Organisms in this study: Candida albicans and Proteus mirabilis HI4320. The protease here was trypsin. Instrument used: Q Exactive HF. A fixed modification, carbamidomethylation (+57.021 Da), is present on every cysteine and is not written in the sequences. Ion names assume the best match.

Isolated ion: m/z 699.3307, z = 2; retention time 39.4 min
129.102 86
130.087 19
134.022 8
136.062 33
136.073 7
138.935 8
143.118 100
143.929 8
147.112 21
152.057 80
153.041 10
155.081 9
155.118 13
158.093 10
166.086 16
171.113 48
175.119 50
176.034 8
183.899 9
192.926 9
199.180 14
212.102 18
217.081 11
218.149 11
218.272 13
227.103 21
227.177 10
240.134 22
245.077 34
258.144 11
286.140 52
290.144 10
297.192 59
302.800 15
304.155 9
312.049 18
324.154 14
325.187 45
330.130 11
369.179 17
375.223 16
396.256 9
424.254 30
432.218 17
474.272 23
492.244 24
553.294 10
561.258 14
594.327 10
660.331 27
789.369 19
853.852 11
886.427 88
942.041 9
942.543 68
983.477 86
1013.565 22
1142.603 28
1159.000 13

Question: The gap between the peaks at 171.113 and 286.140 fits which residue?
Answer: A residue mass of 115.027, that of aspartate (D), matches the observed gap of 115.027.

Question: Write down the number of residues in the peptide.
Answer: 12 residues.

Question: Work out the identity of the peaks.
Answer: y1 (175.119); y3 (432.218); y4 (561.258); y5 (660.331); y6 (789.369); y7 (886.427); y8 (983.477); y8(2+) (492.244); b2 (171.113); b3 (286.140); y1-NH3 (158.093); a2 (143.118); a3 (258.144); EPP internal (324.154)

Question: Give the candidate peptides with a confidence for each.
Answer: GIDEPPEVEQER
Estimated probability: 99%

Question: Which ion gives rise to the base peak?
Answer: m/z 143.118 is due to a2, that is, the first 2 residues (GI), charge 1+, minus CO.

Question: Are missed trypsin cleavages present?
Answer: No missed sites.

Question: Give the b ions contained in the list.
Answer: b2 and b3.